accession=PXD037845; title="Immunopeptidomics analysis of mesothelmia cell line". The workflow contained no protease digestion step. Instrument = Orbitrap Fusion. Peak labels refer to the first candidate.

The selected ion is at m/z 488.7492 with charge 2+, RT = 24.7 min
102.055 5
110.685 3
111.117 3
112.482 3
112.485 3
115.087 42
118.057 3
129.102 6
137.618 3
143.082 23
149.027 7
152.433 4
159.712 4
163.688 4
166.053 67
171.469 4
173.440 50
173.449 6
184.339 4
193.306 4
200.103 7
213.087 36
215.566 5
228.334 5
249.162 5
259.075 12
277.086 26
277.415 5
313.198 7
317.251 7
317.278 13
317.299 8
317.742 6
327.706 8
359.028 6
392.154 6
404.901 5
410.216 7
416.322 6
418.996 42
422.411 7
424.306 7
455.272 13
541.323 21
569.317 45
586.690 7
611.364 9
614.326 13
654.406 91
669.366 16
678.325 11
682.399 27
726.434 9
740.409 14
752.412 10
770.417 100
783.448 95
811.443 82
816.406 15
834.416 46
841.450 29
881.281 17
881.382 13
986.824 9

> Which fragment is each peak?
166.053 (y1); 678.325 (y5); 834.416 (y7); 143.082 (b2); 200.103 (b3); 455.272 (b5); 569.317 (b6); 682.399 (b7); 811.443 (b8); 277.086 (y2-H2O); 614.326 (y5-CH4SO); 770.417 (y7-CH4SO); 816.406 (y7-H2O); 841.450 (y8-CH4SO); 115.087 (a2); 541.323 (a6); 654.406 (a7); 783.448 (a8); 313.198 (int(GVR)); 102.055 (Imm-E)

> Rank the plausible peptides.
AAGVRNIEM[Oxidation]
Est. probability: 0.99

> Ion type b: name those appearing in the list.
b2, b3, b5, b6, b7 and b8.

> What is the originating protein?
Uridine phosphorylase 1 (UPP1, Q16831), residues 241 to 249.

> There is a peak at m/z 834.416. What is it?
The peak at m/z 834.416 is the ion y7, which here means the last 7 residues (GVRNIEM), charge 1+.